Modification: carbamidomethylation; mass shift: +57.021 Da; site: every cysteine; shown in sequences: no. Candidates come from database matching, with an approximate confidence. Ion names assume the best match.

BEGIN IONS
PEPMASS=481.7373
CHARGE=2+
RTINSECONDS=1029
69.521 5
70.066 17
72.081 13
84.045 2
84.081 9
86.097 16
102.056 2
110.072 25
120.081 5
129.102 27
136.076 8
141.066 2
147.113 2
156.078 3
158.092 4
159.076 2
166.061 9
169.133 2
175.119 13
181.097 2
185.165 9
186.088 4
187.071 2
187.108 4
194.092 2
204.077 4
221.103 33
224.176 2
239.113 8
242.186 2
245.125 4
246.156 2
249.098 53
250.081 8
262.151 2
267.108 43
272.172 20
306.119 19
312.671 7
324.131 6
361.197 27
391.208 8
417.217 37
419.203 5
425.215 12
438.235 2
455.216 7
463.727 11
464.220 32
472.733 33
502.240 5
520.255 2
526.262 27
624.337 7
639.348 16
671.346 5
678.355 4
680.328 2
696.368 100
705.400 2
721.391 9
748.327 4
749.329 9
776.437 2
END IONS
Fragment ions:
* 175.119 = y(1)
* 262.151 = y(2)
* 425.215 = y(3)
* 526.262 = y(4)
* 639.348 = y(5)
* 696.368 = y(6)
* 417.217 = y(7)++
* 267.108 = b(2)
* 324.131 = b(3)
* 158.092 = y(1)-NH3
* 245.125 = y(2)-NH3
* 678.355 = y(6)-H2O
* 249.098 = b(2)-H2O
* 306.119 = b(3)-H2O
* 419.203 = b(4)-H2O
* 520.255 = b(5)-H2O
* 102.056 = a(1)
* 239.113 = a(2)
* 472.733 = precursor-H2O++
* 84.045 = imm E-H2O
* 86.097 = imm L/I
* 110.072 = imm H
* 136.076 = imm Y
ID: EHGLTYSR
Probability correct: 0.99
Alternatives: -
Modified residues: none; Theoretical neutral mass: 961.4617 Da; Precursor error: -1.8 ppm; Cleavages seen: 7 of 7; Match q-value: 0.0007

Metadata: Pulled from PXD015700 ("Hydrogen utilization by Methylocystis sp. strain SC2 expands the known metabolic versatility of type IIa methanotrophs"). Species: Methylocystis hydrogenophila. Conditions of this sample: strain: SC2; material: cells. Enzyme used for proteolysis: trypsin. Instrument for these spectra: Q Exactive.